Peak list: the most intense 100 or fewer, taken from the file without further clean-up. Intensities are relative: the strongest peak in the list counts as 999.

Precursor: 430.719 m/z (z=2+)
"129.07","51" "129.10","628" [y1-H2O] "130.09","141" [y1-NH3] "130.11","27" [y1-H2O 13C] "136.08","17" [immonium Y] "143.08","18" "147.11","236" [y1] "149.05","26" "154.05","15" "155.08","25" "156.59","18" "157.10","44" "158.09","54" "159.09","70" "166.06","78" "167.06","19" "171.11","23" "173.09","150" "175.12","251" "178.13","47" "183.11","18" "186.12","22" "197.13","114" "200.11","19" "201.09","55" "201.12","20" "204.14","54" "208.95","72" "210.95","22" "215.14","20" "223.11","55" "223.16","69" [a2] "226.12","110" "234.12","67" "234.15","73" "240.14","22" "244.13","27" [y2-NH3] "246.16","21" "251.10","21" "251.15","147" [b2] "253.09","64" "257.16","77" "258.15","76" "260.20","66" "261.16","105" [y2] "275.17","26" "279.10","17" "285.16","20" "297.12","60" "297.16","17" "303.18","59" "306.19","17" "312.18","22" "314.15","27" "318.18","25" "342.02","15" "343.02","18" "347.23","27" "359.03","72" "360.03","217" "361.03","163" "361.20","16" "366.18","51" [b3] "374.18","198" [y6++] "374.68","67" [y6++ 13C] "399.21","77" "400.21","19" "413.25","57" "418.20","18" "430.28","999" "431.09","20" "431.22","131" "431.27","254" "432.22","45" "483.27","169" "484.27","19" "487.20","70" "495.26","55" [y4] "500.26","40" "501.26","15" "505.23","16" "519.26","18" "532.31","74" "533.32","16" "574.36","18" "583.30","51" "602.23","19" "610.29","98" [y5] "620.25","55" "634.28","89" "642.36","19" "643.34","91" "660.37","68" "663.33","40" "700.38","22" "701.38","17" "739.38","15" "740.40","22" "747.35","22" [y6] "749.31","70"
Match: LHDYANK
Probability: 0.95
Next best: none
Molecular formula: C38H57N11O12
Monoisotopic mass: 859.4188 Da
Explained intensity: 26%
Residues whose order the peaks leave open: Y4-A5

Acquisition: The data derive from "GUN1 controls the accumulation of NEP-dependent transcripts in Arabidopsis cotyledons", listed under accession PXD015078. The biological source of the sample is Arabidopsis thaliana. The sample: strain: Col-0; genotype: wild type; material: seedlings (cotyledons); treatment: lincomycin; time: 6 days after sowing; extract: soluble protein fraction. The digest was prepared with trypsin. Acquisition was done on Q Exactive.